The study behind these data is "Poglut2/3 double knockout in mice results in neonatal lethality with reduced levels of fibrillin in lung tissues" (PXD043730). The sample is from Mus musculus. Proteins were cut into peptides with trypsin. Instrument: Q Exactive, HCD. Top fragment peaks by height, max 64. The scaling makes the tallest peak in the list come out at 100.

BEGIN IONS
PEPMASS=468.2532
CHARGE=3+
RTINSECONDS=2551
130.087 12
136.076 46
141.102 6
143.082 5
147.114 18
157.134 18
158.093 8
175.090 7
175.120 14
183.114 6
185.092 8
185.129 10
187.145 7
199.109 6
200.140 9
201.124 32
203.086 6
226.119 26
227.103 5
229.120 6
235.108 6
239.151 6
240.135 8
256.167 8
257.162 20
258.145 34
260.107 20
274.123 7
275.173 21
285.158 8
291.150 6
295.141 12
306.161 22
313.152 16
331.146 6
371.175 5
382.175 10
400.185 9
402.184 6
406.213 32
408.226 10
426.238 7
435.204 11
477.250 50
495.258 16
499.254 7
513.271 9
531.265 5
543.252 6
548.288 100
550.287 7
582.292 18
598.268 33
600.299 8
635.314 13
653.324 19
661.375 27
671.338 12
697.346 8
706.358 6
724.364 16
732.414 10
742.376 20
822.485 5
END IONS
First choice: SPQSLSAAIAAMQK
How sure: high
Bonds covered: 12 of 13; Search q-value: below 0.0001; Residues whose order the peaks leave open: S1-P2
Fragment assignments: 147.114 (y1); 275.173 (y2); 406.213 (y3); 477.250 (y4); 548.288 (y5); 661.375 (y6); 732.414 (y7); 185.092 (b2); 313.152 (b3); 400.185 (b4); 513.271 (b5); 600.299 (b6); 671.338 (b7); 742.376 (b8); 130.087 (y1-NH3); 257.162 (y2-H2O); 258.145 (y2-NH3); 531.265 (y5-NH3); 295.141 (b3-H2O); 382.175 (b4-H2O); 495.258 (b5-H2O); 582.292 (b6-H2O); 653.324 (b7-H2O); 724.364 (b8-H2O); 285.158 (a3); 143.082 (AA internal); 157.134 (AI-CO internal); 175.090 (AM-CO internal); 183.114 (SL-H2O internal); 185.129 (AI internal); 201.124 (SL internal); 203.086 (AM internal); 226.119 (PQ internal); 256.167 (AAI internal); 260.107 (MQ internal); 274.123 (AAM internal); 331.146 (AMQ internal); 402.184 (AAMQ internal); 426.238 (PQSL internal)